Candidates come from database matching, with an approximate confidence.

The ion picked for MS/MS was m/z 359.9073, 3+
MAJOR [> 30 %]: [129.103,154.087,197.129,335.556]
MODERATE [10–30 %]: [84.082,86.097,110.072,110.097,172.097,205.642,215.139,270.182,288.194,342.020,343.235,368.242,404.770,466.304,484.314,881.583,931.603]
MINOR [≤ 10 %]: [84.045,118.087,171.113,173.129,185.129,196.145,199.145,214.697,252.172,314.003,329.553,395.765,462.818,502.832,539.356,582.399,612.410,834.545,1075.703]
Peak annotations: 368.242 -> y6++ | 215.139 -> b2 +LT | 343.235 -> b3 +K | 931.603 -> b8 | 466.304 -> b8++ | 129.103 -> y1-H2O | 197.129 -> b2-H2O | 539.356 -> precursor++ | 84.082 -> imm. K-NH3 | 86.097 -> imm. L/I
Rank 1: LTKLKFSLK
Posterior probability: 45%
Runners-up: ITKTIKFVK [15%]
The evidence is split between these peptides.

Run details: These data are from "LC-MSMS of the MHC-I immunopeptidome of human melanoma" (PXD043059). The sample was obtained from Homo sapiens. The sample: extract: MHC class I immunoprecipitated peptides. Data were acquired on peptides that had not been treated with a protease. MS used: orbitrap.